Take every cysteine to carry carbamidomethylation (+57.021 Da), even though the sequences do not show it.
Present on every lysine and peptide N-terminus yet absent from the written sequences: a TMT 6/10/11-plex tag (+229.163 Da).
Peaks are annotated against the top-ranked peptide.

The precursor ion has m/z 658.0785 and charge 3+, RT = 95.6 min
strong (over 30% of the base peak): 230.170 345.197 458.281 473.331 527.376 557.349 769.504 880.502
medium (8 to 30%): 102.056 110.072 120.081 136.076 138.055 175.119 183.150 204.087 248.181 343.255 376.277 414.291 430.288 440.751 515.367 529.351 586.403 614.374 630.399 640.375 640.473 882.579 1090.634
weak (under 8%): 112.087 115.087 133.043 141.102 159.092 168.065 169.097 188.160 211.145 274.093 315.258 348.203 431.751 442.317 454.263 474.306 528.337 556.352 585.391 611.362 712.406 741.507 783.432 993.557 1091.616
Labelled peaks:
175.119	y(1)+ +R
474.306	y(4)+ +TVV
611.362	y(5)+ +H
712.406	y(6)+ +T
880.502	y(8)+ +PA
440.751	y(8)++
1090.634	y(10)+ +PL
343.255	b(1)+ +I
414.291	b(2)+ +A
527.376	b(3)+ +L
769.504	b(5)+ +LE
882.579	b(6)+ +I
431.751	y(8)-H2O++
315.258	a(1)+
741.507	a(5)+
102.056	immonium E
110.072	immonium H
112.087	immonium R-NH3
230.170	whole tag
Candidate: IALLEIPLPATHTVVR [99%]
Formula: C89[13C]4H159N22[15N]O23
Mass error: +2.7 ppm
Cleavages seen: 10 of 15
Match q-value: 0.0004
From protein: Alpha-2-macroglobulin (A2M, A0ABI7YCN6)
Measured neutral mass: 1971.214 Da
Termini: one end was not made by the enzyme
Residues the ladder does not order: L4-E5, P7-L8, P9-A10, T13-V15

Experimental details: Origin (species): Felis catus. The protein sample was treated with trypsin for digestion. The mass spectrometer used for acquisition was Q Exactive.